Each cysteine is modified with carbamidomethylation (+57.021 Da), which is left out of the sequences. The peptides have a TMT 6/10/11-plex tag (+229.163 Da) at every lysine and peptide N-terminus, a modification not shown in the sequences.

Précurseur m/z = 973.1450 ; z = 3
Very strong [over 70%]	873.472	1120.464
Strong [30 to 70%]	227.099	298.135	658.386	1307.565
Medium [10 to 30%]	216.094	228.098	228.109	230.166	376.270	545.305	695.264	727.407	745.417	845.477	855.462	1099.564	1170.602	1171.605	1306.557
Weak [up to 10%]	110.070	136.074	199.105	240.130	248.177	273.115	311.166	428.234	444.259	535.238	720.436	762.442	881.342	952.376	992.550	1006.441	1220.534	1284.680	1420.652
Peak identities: int(PE-CO) at 199.105 | int(SQ) at 216.094 | int(PE) at 227.099 | intact tag at 230.166 | int(PAA) at 240.130 | y2-NH3+ at 273.115 | int(PEA) at 298.135 | b2+ at 444.259 | y5+ at 535.238 | b3+ at 545.305 | b4+ at 658.386 | y6+ at 695.264 | b5-H2O+ at 727.407 | b5+ at 745.417 | a6+ at 845.477 | b6-H2O+ at 855.462 | b6+ at 873.472 | y7+ at 881.342 | y8+ at 952.376 | b8+ at 1099.564 | y10+ at 1120.464 | b9+ at 1170.602 | b9+ 13C at 1171.605 | y12+ at 1306.557 | y12+ 13C at 1307.565
Sequence: VDTLSQPEALSQISVPAAWCTSGRD, near certain, 99%
Modifications: only the fixed ones; Elemental formula: C122[13C]4H202N33[15N]O43S; Calculated monoisotopic mass: 2916.4490 Da; Mass error: -12.3 ppm; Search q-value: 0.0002; Taxon: Mus musculus; Measured neutral mass: 2916.413 Da; Stretches of unproven order: V1-D2, P7-E8, L10-I13, S14-V15, P16-A17, T21-D25

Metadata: Sample organism: Mus musculus. Sample conditions: run type: fraction series; material: striatum; mixed conditions: vehicle + L-dopa and sitagliptin + L-dopa; fraction: fraction 05. Cleavage enzyme: trypsin. The instrument was Orbitrap Exploris 240, and the fragmentation method was HCD.